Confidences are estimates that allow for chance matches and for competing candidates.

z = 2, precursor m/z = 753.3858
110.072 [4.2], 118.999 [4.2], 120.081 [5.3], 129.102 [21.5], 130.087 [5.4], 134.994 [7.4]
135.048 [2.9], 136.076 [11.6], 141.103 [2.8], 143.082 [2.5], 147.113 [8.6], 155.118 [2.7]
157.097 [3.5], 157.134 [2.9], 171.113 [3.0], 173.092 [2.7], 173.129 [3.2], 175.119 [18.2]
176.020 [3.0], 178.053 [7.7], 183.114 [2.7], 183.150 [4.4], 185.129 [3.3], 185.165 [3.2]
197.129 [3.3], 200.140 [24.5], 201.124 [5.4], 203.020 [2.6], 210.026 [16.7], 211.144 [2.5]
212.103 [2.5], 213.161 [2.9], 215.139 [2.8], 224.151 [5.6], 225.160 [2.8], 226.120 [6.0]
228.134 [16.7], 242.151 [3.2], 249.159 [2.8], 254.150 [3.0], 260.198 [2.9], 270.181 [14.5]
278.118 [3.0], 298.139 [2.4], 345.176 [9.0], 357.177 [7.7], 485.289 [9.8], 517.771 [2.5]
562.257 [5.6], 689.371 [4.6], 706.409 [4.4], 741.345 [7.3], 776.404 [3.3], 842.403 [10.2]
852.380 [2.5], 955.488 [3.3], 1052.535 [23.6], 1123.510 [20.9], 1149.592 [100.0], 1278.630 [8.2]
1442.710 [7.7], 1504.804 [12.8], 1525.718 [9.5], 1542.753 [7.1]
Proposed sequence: NIEPPLTSQYSTR (0.99)
Modifications: none | Explained intensity: 47% | Taxon: Saccharomyces cerevisiae
Peaks accounted for:
136.076  immonium Y
175.119  y1
183.150  PL-28 internal
197.129  LT-18 internal
200.140  a2
211.144  PL internal
215.139  LT internal
228.134  b2
357.177  b3
517.771  y9-18^2
741.345  y6
842.403  y7
955.488  y8
1052.535  y9
1149.592  y10
1278.630  y11

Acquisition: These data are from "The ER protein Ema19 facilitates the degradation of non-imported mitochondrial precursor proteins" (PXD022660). Organisms in this study: Chlamydomonas reinhardtii and Saccharomyces cerevisiae. Sample conditions: material: cell lysate; medium: full medium with 2% glucose; extract: GFP-Trap co-immunoprecipitation, on-bead tryptic digest. The protease here was trypsin. Measurements were performed with Q Exactive HF as the instrument. Fragment peaks have been charge-reduced to 1+ wherever their charge could be determined.